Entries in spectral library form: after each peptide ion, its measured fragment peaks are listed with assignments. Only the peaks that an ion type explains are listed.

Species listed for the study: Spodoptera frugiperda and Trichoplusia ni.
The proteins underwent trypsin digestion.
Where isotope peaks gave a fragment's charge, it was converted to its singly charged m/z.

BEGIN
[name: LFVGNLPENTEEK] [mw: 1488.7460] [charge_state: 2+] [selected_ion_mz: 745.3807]
"MZ","RA","assignment"
"846.383","100","y7"
"233.165","81","a2"
"261.160","69","b2"
"120.081","51","imm F"
"1130.534","27","y10"
"271.140","23","int(VGN)"
"620.288","17","y5"
"1229.602","13","y11"
"341.146","12","int(PEN)"
"129.102","10","y1-H2O"
"147.113","10","y1"
"285.156","10","int(GNL)"
"506.246","9","y4"
"700.274","9","int(PENTEE)"
"571.235","9","int(PENTE)"
"216.098","8","int(NT)"
"829.364","8","y7-NH3"
END
Match confidence: 99%

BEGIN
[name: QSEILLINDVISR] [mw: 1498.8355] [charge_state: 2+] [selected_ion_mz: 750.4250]
"MZ","RA","assignment"
"929.540","100","y8"
"1042.625","92","y9"
"816.457","83","y7"
"703.373","51","y6"
"474.303","41","y4"
"345.140","38","b3"
"327.130","32","b3-H2O"
"1155.708","30","y10"
"441.198","30","b4-NH3"
"216.098","28","b2"
"198.087","27","b2-H2O"
"1284.753","22","y11"
"440.214","22","b4-H2O"
"175.119","20","y1"
"328.111","15","b3-NH3"
"262.151","11","y2"
"199.071","11","b2-NH3"
"553.298","11","b5-H2O"
"458.224","11","b4"
"330.167","11","int(SEI)"
"554.285","10","b5-NH3"
"227.175","10","int(IL)"
"589.330","10","y5"
"188.103","10","a2"
"1371.785","9","y12"
"375.235","9","y3"
"199.180","9","int(IL-CO)"
"666.378","9","b6-H2O"
"329.147","7","int(NDV)"
"243.133","6","int(EI)"
"217.082","6","int(SE)"
END
Match confidence: 99%

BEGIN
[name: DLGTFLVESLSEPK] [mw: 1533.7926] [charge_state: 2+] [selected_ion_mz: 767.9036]
"MZ","RA","assignment"
"201.123","100","a2"
"244.166","76","y2"
"229.118","51","b2"
"888.467","49","y8"
"120.081","38","imm F"
"789.399","37","y7"
"1001.552","35","y9"
"369.177","26","b4-H2O"
"286.140","24","b3"
"660.357","23","y6"
"1148.622","22","y10"
"460.239","21","y4"
"355.198","21","y3-H2O"
"288.134","20","int(GTF-H2O)"
"129.103","17","y1-H2O"
"387.187","15","b4"
"147.113","13","y1"
"226.155","13","y2-H2O"
"516.246","12","b5-H2O"
"159.077","9","int(GT)"
"261.161","9","int(FL)"
"1306.693","9","y12"
"573.326","8","y5"
"629.332","8","b6-H2O"
"373.210","8","y3"
"221.129","7","int(TF-CO)"
"233.165","7","int(FL-CO)"
"771.387","7","y7-H2O"
"249.123","7","int(TF)"
"306.144","6","int(GTF)"
"419.230","6","int(LGTF)"
END
Match confidence: 99%

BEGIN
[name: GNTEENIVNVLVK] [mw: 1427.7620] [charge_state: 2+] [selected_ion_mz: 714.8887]
"MZ","RA","assignment"
"671.445","100","y6"
"147.113","92","y1"
"172.072","68","b2"
"129.102","60","y1-H2O"
"572.377","58","y5"
"359.267","48","y3"
"1027.615","48","y9"
"246.181","47","y2"
"130.086","42","y1-NH3"
"273.119","40","b3"
"898.576","40","y8"
"255.109","39","b3-H2O"
"327.203","37","int(NIV)"
"313.187","35","int(VNV)"
"784.530","33","y7"
"231.097","31","int(TE)"
"426.272","30","int(IVNV)"
"185.165","29","int(IV-CO)"
"203.102","26","int(TE-CO)"
"155.045","25","b2-NH3"
"214.119","25","int(VN)"
"213.087","24","int(TE-H2O)"
"213.160","24","int(IV)"
"1156.657","22","y10"
"200.140","20","int(NI-CO)"
"228.134","19","int(NI)"
"458.332","18","y4"
END
Match confidence: 99%

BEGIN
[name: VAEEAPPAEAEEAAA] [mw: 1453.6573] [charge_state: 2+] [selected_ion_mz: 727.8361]
"MZ","RA","assignment"
"395.193","100","int(EAPP)"
"330.130","94","int(AEE)"
"171.113","88","b2"
"595.272","74","int(PPAEAE)"
"466.230","59","int(PPAEA)"
"401.166","58","int(AEEA)"
"161.092","54","y2"
"894.421","52","b9"
"312.119","45","int(AEE-H2O)"
"266.151","43","int(APP)"
"500.235","42","b5"
"965.459","41","b10"
"300.156","39","b3"
"955.437","37","y10"
"143.082","34","y2-H2O"
"143.118","29","a2"
"429.199","24","b4"
"298.140","24","int(EAP)"
"765.381","23","b8"
END
Match confidence: 99%

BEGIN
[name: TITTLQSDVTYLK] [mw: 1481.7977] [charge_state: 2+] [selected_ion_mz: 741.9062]
"MZ","RA","assignment"
"187.144","100","a2"
"215.139","38","b2"
"136.076","17","imm Y"
"825.435","15","y7"
"147.113","14","y1"
"185.092","13","int(TT-H2O)"
"298.176","13","b3-H2O"
"524.310","12","y4"
"953.494","12","y8"
"1268.673","12","y11"
"260.197","11","y2"
"129.102","10","y1-H2O"
"130.087","9","y1-NH3"
"423.260","9","y3"
"399.225","9","b4-H2O"
"1066.576","8","y9"
"936.474","8","y8-NH3"
"216.098","7","int(QS)"
"623.376","7","y5"
"203.103","7","int(TT)"
"242.150","6","int(LQ)"
"316.186","6","b3"
END
Match confidence: 99%